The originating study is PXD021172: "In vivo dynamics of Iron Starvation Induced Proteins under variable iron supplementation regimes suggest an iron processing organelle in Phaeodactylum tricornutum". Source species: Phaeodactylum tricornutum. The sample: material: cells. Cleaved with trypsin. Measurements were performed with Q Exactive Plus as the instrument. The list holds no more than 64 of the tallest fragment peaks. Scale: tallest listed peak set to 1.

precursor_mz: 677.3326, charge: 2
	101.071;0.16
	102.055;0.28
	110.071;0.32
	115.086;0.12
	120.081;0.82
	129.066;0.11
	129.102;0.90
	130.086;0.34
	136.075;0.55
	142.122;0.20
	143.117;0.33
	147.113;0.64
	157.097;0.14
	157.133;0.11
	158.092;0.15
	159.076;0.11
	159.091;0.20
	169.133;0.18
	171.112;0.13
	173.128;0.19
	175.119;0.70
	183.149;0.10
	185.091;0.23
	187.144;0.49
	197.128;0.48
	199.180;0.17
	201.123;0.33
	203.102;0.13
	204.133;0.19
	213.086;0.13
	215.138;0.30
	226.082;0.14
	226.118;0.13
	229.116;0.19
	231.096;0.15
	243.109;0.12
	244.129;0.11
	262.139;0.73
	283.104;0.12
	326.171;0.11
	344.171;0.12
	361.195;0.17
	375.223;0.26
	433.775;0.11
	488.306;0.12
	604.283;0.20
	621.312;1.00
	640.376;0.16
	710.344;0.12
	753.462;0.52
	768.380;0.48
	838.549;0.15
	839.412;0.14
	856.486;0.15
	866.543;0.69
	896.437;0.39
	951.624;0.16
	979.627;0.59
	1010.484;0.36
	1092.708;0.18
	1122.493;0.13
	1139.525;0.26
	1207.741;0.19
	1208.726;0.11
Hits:
* LTENGAFPYWR (99%)
Calculated monoisotopic mass: 1352.6513 Da
Precursor error: -0.5 ppm
Protein: NADP-dependent oxidoreductase domain-containing protein (PHATRDRAFT_43140, B7FQS2)
Taxon: Phaeodactylum tricornutum
Precursor neutral mass: 1352.651 Da
Residues whose order the peaks leave open: L1-T2, P8-Y9
Marked peaks: 102.06 -> imm(E); 120.08 -> imm(F); 136.08 -> imm(Y); 158.09 -> y1-NH3; 159.09 -> imm(W); 175.12 -> y1; 187.14 -> a2; 197.13 -> b2-H2O; 215.14 -> b2; 243.11 -> int. NGA; 326.17 -> b3-H2O; 344.17 -> y2-NH3; 361.20 -> y2; 604.28 -> y4-NH3; 621.31 -> y4; 768.38 -> y5; 839.41 -> y6; 896.44 -> y7; 1010.48 -> y8; 1122.49 -> y9-NH3; 1139.53 -> y9
Probable second peptide in the scan: IREVAALLLIDK/2 at m/z 677.43, with 147.11 -> y1; 262.14 -> y2; 375.22 -> y3; 488.31 -> y4; 640.38 -> b6; 753.46 -> b7; 866.54 -> b8; 979.63 -> b9; 1092.71 -> b10; 1207.74 -> b11